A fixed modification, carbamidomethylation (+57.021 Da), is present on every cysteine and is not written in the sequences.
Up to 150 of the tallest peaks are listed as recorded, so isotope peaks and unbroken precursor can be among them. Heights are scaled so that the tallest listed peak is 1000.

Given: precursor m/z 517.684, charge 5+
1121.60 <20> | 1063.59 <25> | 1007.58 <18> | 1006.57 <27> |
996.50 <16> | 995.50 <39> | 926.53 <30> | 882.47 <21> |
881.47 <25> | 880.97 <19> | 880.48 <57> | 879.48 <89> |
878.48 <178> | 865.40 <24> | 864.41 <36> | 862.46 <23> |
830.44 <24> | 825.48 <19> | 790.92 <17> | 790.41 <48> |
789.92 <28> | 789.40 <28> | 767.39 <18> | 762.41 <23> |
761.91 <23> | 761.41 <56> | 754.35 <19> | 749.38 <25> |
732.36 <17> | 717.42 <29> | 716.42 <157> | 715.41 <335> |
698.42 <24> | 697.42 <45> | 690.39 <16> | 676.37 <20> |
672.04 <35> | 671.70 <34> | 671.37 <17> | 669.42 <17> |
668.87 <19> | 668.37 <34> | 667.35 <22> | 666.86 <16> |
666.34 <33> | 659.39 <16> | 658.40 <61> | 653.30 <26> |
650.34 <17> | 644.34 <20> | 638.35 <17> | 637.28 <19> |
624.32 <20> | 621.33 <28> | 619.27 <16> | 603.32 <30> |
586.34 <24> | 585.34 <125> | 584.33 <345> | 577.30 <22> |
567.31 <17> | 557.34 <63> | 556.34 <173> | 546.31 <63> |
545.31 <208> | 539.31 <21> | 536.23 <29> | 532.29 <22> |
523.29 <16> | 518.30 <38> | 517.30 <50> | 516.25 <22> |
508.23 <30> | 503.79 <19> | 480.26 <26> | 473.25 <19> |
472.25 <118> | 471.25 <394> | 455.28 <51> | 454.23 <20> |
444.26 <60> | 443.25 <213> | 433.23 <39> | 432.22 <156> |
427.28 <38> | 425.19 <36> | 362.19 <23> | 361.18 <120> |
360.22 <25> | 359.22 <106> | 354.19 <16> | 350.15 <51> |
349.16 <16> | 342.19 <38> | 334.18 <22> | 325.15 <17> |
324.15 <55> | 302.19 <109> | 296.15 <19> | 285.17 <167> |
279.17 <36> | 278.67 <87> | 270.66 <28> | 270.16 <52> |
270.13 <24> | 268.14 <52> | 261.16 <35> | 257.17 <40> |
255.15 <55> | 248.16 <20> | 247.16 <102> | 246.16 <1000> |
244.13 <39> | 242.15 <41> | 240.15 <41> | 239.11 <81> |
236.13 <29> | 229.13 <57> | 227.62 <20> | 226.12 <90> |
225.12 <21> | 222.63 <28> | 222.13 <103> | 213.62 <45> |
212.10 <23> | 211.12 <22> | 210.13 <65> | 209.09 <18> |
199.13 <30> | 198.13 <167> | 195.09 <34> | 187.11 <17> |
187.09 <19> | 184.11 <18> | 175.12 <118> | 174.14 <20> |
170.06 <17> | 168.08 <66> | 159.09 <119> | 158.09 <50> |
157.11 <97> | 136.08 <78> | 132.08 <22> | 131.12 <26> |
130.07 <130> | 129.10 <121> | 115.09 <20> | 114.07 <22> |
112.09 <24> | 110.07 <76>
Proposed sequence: RQWLLQTHWTLDKYGILADAR
Match confidence: 99%
Modifications: none
Calculated monoisotopic mass: 2583.3710 Da
Cleavages seen: 18 of 20
Species: Homo sapiens
Order taken from the database: R1-Q2, T10-L11
Fragment assignments: imm. H (110.07); imm. R-NH3 (112.09); imm. Y (136.08); y1-H2O+ (157.11); y1-NH3+ (158.09); imm. W (159.09); y1+ (175.12); b3-NH3++ (227.62); y2-NH3+ (229.13); b3++ (236.13); int. TH (239.11); int. LQ (242.15); int. DK (244.13); y2+ (246.16); y2+ isotope (247.16); y2+ 2nd isotope (248.16); a2+ (257.17); b2-NH3+ (268.14); b2+ (285.17); int. HW-CO (296.15); int. HW (324.15); int. HW isotope (325.15); int. YGI (334.18); y3+ (361.18); y3+ isotope (362.19); int. THW (425.19); y4+ (432.22); y4+ isotope (433.23); a3+ (443.25); a3+ isotope (444.26); b3-NH3+ (454.23); b3+ (471.25); b3+ isotope (472.25); b3+ 2nd isotope (473.25); int. LQTH (480.26); y9++ (503.79); int. WTLD (516.25); b8-H2O++ (523.29); b8++ (532.29); y5+ (545.31); y5+ isotope (546.31); a4+ (556.34); a4+ isotope (557.34); b4-NH3+ (567.31); b4+ (584.33); b4+ isotope (585.34); b4+ 2nd isotope (586.34); y6+ (658.40); b10-H2O++ (666.86); b10-NH3++ (667.35); y12++ (668.37); y12++ isotope (668.87); b5+ (697.42); b5+ isotope (698.42); y7+ (715.41); y7+ isotope (716.42); y7+ 2nd isotope (717.42); y13++ (761.41); y13++ isotope (761.91); y13++ 2nd isotope (762.41); b6+ (825.48); y8+ (878.48); y8+ isotope (879.48); y8+ 2nd isotope (880.48); b7+ (926.53); y9+ (1006.57); y9+ isotope (1007.58); b8+ (1063.59); y10+ (1121.60)

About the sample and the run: Source species: Homo sapiens. Proteolysis: trypsin. Fragmentation mode: HCD.